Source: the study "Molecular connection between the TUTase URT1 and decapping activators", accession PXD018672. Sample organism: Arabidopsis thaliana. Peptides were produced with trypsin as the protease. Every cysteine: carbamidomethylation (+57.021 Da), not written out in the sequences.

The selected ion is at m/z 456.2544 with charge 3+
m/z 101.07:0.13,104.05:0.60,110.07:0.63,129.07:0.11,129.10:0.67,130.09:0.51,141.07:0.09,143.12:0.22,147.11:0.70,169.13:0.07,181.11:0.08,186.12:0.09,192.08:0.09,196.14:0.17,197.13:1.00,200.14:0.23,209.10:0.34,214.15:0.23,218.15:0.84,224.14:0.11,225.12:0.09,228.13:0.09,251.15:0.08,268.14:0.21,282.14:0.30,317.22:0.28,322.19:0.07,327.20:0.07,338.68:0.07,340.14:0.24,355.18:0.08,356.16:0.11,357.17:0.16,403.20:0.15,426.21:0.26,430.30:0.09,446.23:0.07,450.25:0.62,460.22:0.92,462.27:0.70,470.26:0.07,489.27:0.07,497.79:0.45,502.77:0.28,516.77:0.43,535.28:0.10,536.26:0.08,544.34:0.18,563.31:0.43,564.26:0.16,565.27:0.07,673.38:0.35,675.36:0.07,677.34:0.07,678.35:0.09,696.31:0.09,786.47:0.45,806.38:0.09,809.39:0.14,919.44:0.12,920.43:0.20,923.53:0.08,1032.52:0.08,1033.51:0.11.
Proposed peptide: QLMAHLENLVAK
Conf.: 0.99
Chemical formula: C60H103N17O17S
Precursor mass error: -1.8 ppm
Intensity explained: 81%
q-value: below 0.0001
Measured neutral mass: 1365.741 Da
Residues whose order the peaks leave open: Q1-L2
Peak labels:
* 460.22 = b8-H2O++
* 218.15 = y2+
* 462.27 = y8++
* 147.11 = y1+
* 129.10 = y1-H2O+
* 110.07 = Imm-H
* 450.25 = p-H2O+++
* 104.05 = Imm-M
* 130.09 = y1-NH3+
* 497.79 = y9++
* 786.47 = y7+
* 563.31 = y10++
* 516.77 = b9-H2O++
* 673.38 = y6+
* 209.10 = internal AH
* 282.14 = b5-H2O++
* 317.22 = y3+
* 426.21 = b4-H2O+
* 340.14 = internal MAH
* 214.15 = a2+
* 200.14 = y2-H2O+
* 920.43 = b8-NH3+
* 544.34 = y5+
* 564.26 = b5-NH3+
* 357.17 = internal LEN
* 403.20 = b7-H2O++
* 101.07 = a1+
* 919.44 = b8-H2O+
* 356.16 = b3-NH3+
* 1033.51 = b9-NH3+
* 224.14 = b2-H2O+
* 806.38 = b7-NH3+
* 228.13 = internal NL
* 225.12 = b2-NH3+
* 430.30 = y4+
* 355.18 = b3-H2O+
* 251.15 = internal HL
* 181.11 = internal AH-CO
* 1032.52 = b9-H2O+
* 923.53 = y8+
* 327.20 = internal NLV
* 677.34 = b6-NH3+
* 322.19 = internal AHL
* 489.27 = y9-NH3++
* 470.26 = internal LENL
* 338.68 = b6-H2O++